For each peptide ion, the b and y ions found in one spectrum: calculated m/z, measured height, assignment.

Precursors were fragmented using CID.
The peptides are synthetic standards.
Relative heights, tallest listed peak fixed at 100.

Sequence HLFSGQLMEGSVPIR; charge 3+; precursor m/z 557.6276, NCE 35
175.119 2 y1
193.132 1 y3++
243.129 1 b4++
251.150 1 b2
271.640 1 b5++
286.182 1 y5++
288.203 2 y2
335.669 3 b6++
379.214 7 y7++
385.256 100 y3
392.211 22 b7++
398.219 2 b3
444.734 20 y8++
457.731 56 b8++
484.324 21 y4
485.251 6 b4
501.276 7 y9++
522.253 97 b9++
542.272 14 b5
550.763 7 b10++
565.305 1 y10++
571.356 21 y5
593.816 1 y11++
594.279 32 b11++
628.378 72 y6
637.332 1 y12++
643.814 54 b12++
670.331 22 b6
692.340 2 b13++
710.866 1 y13++
748.882 8 b14++
757.420 47 y7
783.415 58 b7
888.461 9 y8
914.455 15 b8
1001.545 1 y9
1043.498 2 b9
1100.519 1 b10
1187.551 1 b11
1286.620 1 b12

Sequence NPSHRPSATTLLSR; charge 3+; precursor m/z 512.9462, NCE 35
175.119 1 y1
188.121 1 y3++
212.103 4 b2
262.151 1 y2
295.187 1 y5++
296.651 1 b5++
299.135 1 b3
345.178 1 b6++
345.711 1 y6++
375.235 6 y3
381.229 1 y7++
388.694 1 b7++
424.212 1 b8++
424.745 1 y8++
473.272 4 y9++
488.319 7 y4
525.260 1 b10++
551.322 13 y10++
581.802 2 b11++
589.367 5 y5
592.295 2 b5
619.852 100 y11++
638.344 2 b12++
663.368 39 y12++
681.860 1 b13++
689.348 1 b6
690.414 2 y6
711.894 6 y13++
761.452 1 y7
776.380 1 b7
847.417 1 b8
848.484 1 y8
945.536 2 y9
948.465 1 b9
1049.512 1 b10
1162.596 1 b11
1275.680 1 b12

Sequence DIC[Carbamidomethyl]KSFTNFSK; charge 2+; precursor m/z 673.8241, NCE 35
229.118 5 b2
234.145 4 y2
372.190 1 y6++
376.176 1 b6++
381.213 6 y3
389.149 18 b3
479.753 4 y8++
483.721 1 b8++
495.256 9 y4
517.244 5 b4
557.255 2 b9++
559.769 100 y9++
596.304 17 y5
600.771 1 b10++
604.276 7 b5
616.311 60 y10++
743.372 28 y6
751.344 4 b6
830.404 97 y7
852.392 4 b7
958.499 41 y8
966.435 2 b8
1113.503 5 b9
1118.530 22 y9
1200.535 5 b10

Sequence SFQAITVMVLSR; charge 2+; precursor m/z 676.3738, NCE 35
235.108 3 b2
262.151 37 y2
363.166 11 b3
375.235 32 y3
403.234 2 y7++
434.203 28 b4
474.303 48 y4
495.294 3 y9++
547.287 48 b5
559.324 46 y10++
605.344 60 y5
648.335 68 b6
704.412 41 y6
747.404 15 b7
805.460 100 y7
878.444 23 b8
918.544 26 y8
977.512 24 b9
989.581 27 y9
1090.597 39 b10
1117.640 7 y10
1177.629 17 b11

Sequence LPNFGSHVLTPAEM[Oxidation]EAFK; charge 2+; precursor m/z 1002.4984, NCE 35
294.181 2 y2
325.187 1 b3
365.218 5 y3
472.255 3 b4
483.264 1 b9++
494.261 3 y4
520.242 2 y9++
529.277 4 b5
582.314 1 b11++
616.309 3 b6
626.318 2 y11++
641.296 12 y5
682.354 2 b13++
694.848 5 y12++
738.364 4 y13++
753.368 17 b7
766.874 3 y14++
770.339 6 y6
820.393 4 b15++
840.409 38 y15++
841.376 7 y7
852.436 55 b8
855.911 11 b16++
897.430 58 y16++
929.446 16 b17++
938.429 100 y8
945.956 13 y17++
965.520 46 b9
1039.476 41 y9
1066.568 67 b10
1152.561 53 y10
1163.621 1 b11
1234.658 4 b12
1251.629 22 y11
1363.700 10 b13
1388.688 12 y12
1475.720 6 y13
1510.736 1 b14
1532.741 7 y14
1639.778 5 b15
1679.810 3 y15
1710.816 5 b16
1793.853 1 y16
1857.884 1 b17

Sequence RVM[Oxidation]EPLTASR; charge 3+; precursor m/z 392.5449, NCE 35
167.098 1 y3++
175.119 6 y1
202.110 3 b3++
217.622 22 y4++
256.177 2 b2
262.151 12 y2
266.631 8 b4++
274.164 6 y5++
315.157 31 b5++
322.690 15 y6++
333.188 31 y3
371.699 73 b6++
403.212 6 b3
422.223 48 b7++
434.236 100 y4
457.742 8 b8++
532.255 98 b4
547.320 4 y5
629.308 14 b5
644.373 3 y6
742.392 14 b6
773.415 1 y7
843.439 1 b7

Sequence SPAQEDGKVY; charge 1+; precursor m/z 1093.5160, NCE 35
384.188 3 b4
409.245 1 y3
466.266 3 y4
513.230 7 b5
581.293 2 y5
628.257 20 b6
685.279 5 b7
710.336 8 y6
813.374 53 b8
838.394 9 y7
909.431 17 y8
912.442 100 b9
1006.484 2 y9

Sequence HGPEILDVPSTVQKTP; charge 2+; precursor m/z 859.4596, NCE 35
292.140 1 b3
345.213 1 y3
421.183 1 b4
429.240 1 y8++
431.227 1 b8++
473.272 1 y4
523.269 1 b10++
534.267 4 b5
536.288 1 y10++
572.340 1 y5
573.793 1 b11++
623.327 1 b12++
647.351 5 b6
649.372 1 y12++
673.388 1 y6
687.357 1 b13++
751.404 3 b14++
760.420 1 y7
762.378 22 b7
762.419 22 y14++
790.930 2 y15++
801.928 100 b15++
861.446 5 b8
956.541 12 y9
958.499 1 b9
1045.531 2 b10
1071.568 3 y10
1146.579 2 b11
1184.652 2 y11
1245.647 12 b12
1297.736 1 y12
1373.706 11 b13
1426.779 1 y13
1501.801 5 b14
1523.832 1 y14
1580.853 1 y15

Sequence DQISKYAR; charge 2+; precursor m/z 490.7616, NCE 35
175.119 4 y1
244.093 64 b2
246.156 5 y2
269.161 1 y4++
312.677 3 y5++
357.177 11 b3
368.187 1 b6++
369.219 21 y6++
403.706 1 b7++
409.219 28 y3
433.248 61 y7++
444.209 6 b4
537.314 18 y4
572.304 1 b5
624.346 100 y5
735.367 2 b6
737.430 59 y6
806.404 3 b7
865.489 1 y7

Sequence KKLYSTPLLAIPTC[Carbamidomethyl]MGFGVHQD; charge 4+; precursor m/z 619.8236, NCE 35
178.453 1 b4+++
200.085 1 y3++
207.464 1 b5+++
241.146 1 b6+++
257.197 1 b2
262.103 4 y2
267.176 1 b4++
278.130 2 y5++
311.192 1 b8+++
351.664 7 y6++
361.216 5 b6++
370.281 1 b3
380.175 7 y7++
399.162 47 y3
409.742 2 b7++
410.260 2 b11+++
442.611 2 b12+++
445.695 10 y8++
466.284 8 b8++
476.294 11 b13+++
498.231 14 y4
522.826 10 b9++
525.710 11 y9++
529.637 3 b14+++
533.345 5 b4
555.252 48 y5
558.345 23 b10++
573.318 7 b15+++
576.234 11 y10++
592.325 36 b16+++
620.377 1 b5
624.760 3 y11++
641.347 19 b17+++
660.355 30 b18+++
663.413 4 b12++
681.302 7 y12++
693.377 100 b19+++
702.321 23 y6
713.937 14 b13++
716.821 5 y13++
721.424 12 b6
739.064 6 b20+++
759.342 44 y7
773.363 3 y14++
781.750 8 b21+++
783.397 5 y21+++
793.952 67 b14++
818.477 2 b7
859.473 20 b15++
878.431 7 y16++
887.983 46 b16++
890.383 15 y8
931.561 3 b8
961.518 4 b17++
972.471 1 y18++
990.028 26 b18++
1039.562 1 b19++
1044.645 2 b9
1050.413 3 y9
1110.545 1 y20++
1115.682 1 b10
1151.461 1 y10
1172.121 1 b21++
1174.593 1 y21++
1228.766 1 b11
1248.514 1 y11
1325.819 1 b12

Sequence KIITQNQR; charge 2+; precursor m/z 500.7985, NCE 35
175.119 7 y1
242.186 6 b2
273.143 1 y4++
303.178 4 y2
323.667 2 y5++
349.713 2 b6++
355.270 11 b3
380.209 9 y6++
413.743 5 b7++
417.220 9 y3
456.318 10 b4
545.279 12 y4
584.377 5 b5
646.327 53 y5
698.420 2 b6
759.411 100 y6
826.478 7 b7
872.495 49 y7

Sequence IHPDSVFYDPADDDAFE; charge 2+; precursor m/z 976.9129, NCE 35
295.129 4 y2
348.203 1 b3
366.166 1 y3
463.230 1 b4
480.235 1 b8++
481.193 1 y4
550.262 1 b5
586.275 1 b10++
596.220 3 y5
649.330 11 b6
679.307 1 b12++
711.247 3 y6
736.820 1 b13++
782.284 2 y7
794.334 5 b14++
796.399 15 b7
829.852 31 b15++
879.337 97 y8
903.386 56 b16++
920.371 2 y16++
959.462 45 b8
994.364 17 y9
1074.489 100 b9
1157.427 15 y10
1171.542 4 b10
1242.579 11 b11
1304.495 19 y11
1357.606 10 b12
1403.564 1 y12
1472.633 4 b13
1490.596 1 y13
1587.660 4 b14
1605.623 1 y14
1658.697 15 b15
1702.676 3 y15
1805.765 1 b16

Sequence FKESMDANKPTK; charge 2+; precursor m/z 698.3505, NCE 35
248.160 2 y2
276.171 23 b2
329.698 2 y6++
345.213 17 y3
369.660 2 b6++
387.211 5 y7++
405.179 16 b7++
405.213 16 b3
452.731 1 y8++
462.200 1 b8++
473.308 6 y4
492.245 9 b4
496.247 2 y9++
526.247 2 b9++
560.769 12 y10++
574.774 1 b10++
587.351 18 y5
623.286 11 b5
624.816 15 y11++
625.298 17 b11++
658.388 38 y6
738.313 18 b6
773.415 31 y7
809.350 5 b7
904.456 16 y8
923.393 8 b8
991.488 40 y9
1051.488 33 b9
1120.530 100 y10
1148.541 1 b10
1248.625 8 y11
1249.588 4 b11